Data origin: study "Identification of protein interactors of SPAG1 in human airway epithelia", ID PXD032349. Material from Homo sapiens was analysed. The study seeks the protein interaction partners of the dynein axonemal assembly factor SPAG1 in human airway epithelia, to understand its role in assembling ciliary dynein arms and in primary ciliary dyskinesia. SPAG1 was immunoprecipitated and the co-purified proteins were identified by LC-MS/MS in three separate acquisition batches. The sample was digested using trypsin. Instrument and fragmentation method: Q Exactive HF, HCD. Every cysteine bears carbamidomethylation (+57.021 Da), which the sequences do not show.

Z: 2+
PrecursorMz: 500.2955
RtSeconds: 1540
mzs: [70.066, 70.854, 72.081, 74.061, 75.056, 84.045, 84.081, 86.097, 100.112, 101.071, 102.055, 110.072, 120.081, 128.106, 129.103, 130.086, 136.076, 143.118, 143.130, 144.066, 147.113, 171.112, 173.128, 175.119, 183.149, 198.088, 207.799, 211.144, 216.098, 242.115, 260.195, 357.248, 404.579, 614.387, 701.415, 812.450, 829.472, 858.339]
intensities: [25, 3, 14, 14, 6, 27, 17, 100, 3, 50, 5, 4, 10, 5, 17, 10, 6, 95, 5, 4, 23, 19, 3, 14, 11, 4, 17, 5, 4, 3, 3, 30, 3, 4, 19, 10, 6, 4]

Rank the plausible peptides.
GIQSLGSPIK
Posterior probability: 99%
Could also be: none

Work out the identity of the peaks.
ion	m/z
imm(P)	70.066
imm(Q-NH3)	84.045
imm(K-NH3)	84.081
imm(L/I)	86.097
imm(Q)	101.071
y1-H2O	129.103
y1-NH3	130.086
a2	143.118
y1	147.113
b2	171.112
int. PI-CO	183.149
int. QS-H2O	198.088
int. PI	211.144
int. QS	216.098
y2	260.195
y3	357.248
y6	614.387
y7	701.415
y8-NH3	812.450
y8	829.472

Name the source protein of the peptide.
Sciellin (SCEL, O95171), residues 306 to 315.

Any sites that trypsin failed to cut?
Zero.